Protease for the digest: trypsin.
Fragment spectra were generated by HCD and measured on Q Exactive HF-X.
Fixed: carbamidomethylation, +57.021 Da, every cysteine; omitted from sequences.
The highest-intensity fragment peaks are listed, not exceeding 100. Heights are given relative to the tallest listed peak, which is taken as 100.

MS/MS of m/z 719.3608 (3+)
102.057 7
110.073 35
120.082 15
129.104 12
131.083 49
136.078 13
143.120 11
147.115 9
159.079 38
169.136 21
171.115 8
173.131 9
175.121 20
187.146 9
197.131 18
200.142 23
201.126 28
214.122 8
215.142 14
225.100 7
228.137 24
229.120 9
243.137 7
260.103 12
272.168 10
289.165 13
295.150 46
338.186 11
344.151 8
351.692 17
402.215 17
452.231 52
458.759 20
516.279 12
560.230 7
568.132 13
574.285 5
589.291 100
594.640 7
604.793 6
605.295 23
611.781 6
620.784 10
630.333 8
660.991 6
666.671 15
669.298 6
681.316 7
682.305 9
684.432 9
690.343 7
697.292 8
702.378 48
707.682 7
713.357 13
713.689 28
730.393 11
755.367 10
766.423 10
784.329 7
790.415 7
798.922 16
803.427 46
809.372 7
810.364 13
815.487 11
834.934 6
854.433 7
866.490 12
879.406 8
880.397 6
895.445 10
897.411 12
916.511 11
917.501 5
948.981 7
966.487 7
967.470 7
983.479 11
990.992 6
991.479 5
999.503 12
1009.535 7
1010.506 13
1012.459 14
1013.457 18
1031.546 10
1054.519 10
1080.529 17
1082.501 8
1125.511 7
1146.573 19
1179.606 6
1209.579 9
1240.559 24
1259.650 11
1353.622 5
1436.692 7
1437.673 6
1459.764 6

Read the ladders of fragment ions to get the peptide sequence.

The precursor at m/z 719.3608, charge 3+, has a neutral mass of 2155.061 Da.

y series, read from the C-terminus, beginning at water plus a proton (19.018):
y1 175.121: +156.103 = R
y2 289.165: +114.044 = N
y3 452.231: +163.066 = Y
y4 589.291: +137.060 = H
y5 702.378: +113.087 = L/I
y6 803.427: +101.049 = T
y7 916.511: +113.084 = L/I
y8 1031.546: +115.035 = D
y9 1146.573: +115.027 = D
y10 1259.650: +113.077 = L/I
y12 1459.764: +200.114 = possibly L/I + S, or T + V
Subtract the last y ion from the whole peptide (MH+): 696.30 = unidentified residues

b ladder (N-terminus first), start = proton (1.007):
b2 159.079: +158.072 = possibly A + S, or G + T
b? 560.230: +401.151 = unidentified residues
b? 697.292: +137.062 = H
b? 784.329: +87.037 = S
b? 897.411: +113.082 = L/I
b? 1010.506: +113.095 = L/I
b? 1240.559: +230.053 = a gap consistent with D + D

From these steps alone: <gap 158.072><gap 401.151>HSLLDDLTLHYNR. I and L are not distinguished.

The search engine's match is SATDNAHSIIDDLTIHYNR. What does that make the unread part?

SA accounts for the 158.072 gap (calc. 158.069).
TDNA accounts for the 401.151 gap (calc. 401.155).
Total: 2155.029 Da calculated, 2155.061 Da from the precursor.

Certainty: 99%
Fragment annotation: [(175.121, "y1+"), (289.165, "y2+"), (452.231, "y3+"), (589.291, "y4+"), (295.150, "y4++"), (702.378, "y5+"), (351.692, "y5++"), (803.427, "y6+"), (402.215, "y6++"), (916.511, "y7+"), (458.759, "y7++"), (1031.546, "y8+"), (516.279, "y8++"), (1146.573, "y9+"), (1259.650, "y10+"), (630.333, "y10++"), (1459.764, "y12+"), (730.393, "y12++"), (798.922, "y13++"), (948.981, "y16++"), (999.503, "y17++"), (666.671, "y17+++"), (159.079, "b2+"), (560.230, "b6+"), (697.292, "b7+"), (784.329, "b8+"), (897.411, "b9+"), (1010.506, "b10+"), (1125.511, "b11+"), (1240.559, "b12+"), (620.784, "b12++"), (1353.622, "b13+"), (991.479, "b18++"), (790.415, "y13-NH3++"), (990.992, "y17-NH3++"), (879.406, "b9-H2O+"), (880.397, "b9-NH3+"), (611.781, "b12-H2O++"), (1436.692, "b14-H2O+"), (1437.673, "b14-NH3+"), (131.083, "a2+"), (713.357, "p-H2O+++"), (713.689, "p-NH3+++"), (173.131, "int(SI-CO)"), (187.146, "int(LT-CO)"), (197.131, "int(LT-H2O)"), (201.126, "int(SI)"), (215.142, "int(LT)"), (225.100, "int(HS)"), (229.120, "int(ID)"), (338.186, "int(HSI)"), (344.151, "int(IDD)"), (110.073, "H immonium"), (136.078, "Y immonium")]
Further peaks fit a co-eluting peptide: GLTLAEVWEQHR, charge 2, m/z 719.89; its peaks: b2+ 171.115, y5+ 755.367, y6+ 854.433, y7+ 983.479, y8+ 1054.519